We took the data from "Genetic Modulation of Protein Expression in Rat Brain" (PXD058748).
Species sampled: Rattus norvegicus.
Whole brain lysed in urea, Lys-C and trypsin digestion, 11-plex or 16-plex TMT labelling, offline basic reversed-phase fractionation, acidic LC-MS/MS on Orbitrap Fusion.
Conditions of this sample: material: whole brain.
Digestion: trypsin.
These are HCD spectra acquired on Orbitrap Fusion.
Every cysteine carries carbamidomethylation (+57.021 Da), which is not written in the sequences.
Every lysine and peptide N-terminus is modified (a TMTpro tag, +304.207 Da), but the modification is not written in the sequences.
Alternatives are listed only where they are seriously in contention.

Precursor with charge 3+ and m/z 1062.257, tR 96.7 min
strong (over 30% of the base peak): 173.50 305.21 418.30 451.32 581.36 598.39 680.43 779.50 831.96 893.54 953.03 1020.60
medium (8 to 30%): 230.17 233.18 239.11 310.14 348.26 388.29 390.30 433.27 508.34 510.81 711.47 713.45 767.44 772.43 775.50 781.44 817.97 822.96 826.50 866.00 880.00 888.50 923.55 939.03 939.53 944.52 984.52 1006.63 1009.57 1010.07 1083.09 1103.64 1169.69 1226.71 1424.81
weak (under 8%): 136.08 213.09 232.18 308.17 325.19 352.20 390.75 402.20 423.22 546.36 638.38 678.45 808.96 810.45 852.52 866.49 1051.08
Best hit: LYVVNLYGPTHTLELM(+15.99)PPDIFK
Confidence in the match: 99%
PTMs: oxidation on M16 | Explained intensity: 72% | Bonds covered: 20 of 21 | Order taken from the database: P9-T10
Annotation:
136.08,immonium Y
213.09,int PD
239.11,int TH
305.21,intact tag
310.14,int PPD
352.20,int HTL
390.30,a1
418.30,b1
423.22,int PPDI
451.32,y1
510.81,y6(2+)
581.36,b2
598.39,y2
680.43,b3
711.47,y3
772.43,b11-H2O(2+)
779.50,b4
781.44,b11(2+)
822.96,b12-H2O(2+)
826.50,y4
831.96,b12(2+)
888.50,b13(2+)
893.54,b5
923.55,y5
944.52,b14-NH3(2+)
953.03,b14(2+)
1006.63,b6
1009.57,b15(2+)
1010.07,b15(2+) isotope
1020.60,y6
1083.09,b16(2+)
1103.64,y7-CH4SO
1169.69,b7
1226.71,b8
1424.81,b10